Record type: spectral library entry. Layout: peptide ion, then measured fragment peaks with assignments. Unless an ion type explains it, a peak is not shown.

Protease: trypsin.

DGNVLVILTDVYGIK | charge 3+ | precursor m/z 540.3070
<peaks>
129.101 : 24 <y1-18>
136.075 : 47 <imm. Y>
147.112 : 29 <y1>
287.099 : 47 <b3>
317.220 : 33 <y3>
386.167 : 49 <b4>
480.283 : 45 <y4>
482.223 : 19 <b5-17>
499.253 : 45 <b5>
579.346 : 36 <y5>
598.321 : 33 <b6>
694.375 : 52 <y6>
795.426 : 100 <y7>
890.503 : 18 <y8-18>
908.510 : 46 <y8>
</peaks>
Match confidence: near certain

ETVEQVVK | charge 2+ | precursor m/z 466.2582
<peaks>
102.055 : 35 <a1>
203.103 : 17 <a2>
213.087 : 27 <b2-18>
246.179 : 41 <y2>
339.166 : 18 <int VEQ-18>
345.251 : 19 <y3>
357.177 : 36 <int VEQ>
473.304 : 33 <y4>
584.340 : 40 <y5-18>
602.352 : 100 <y5>
701.420 : 63 <y6>
</peaks>
Match confidence: near certain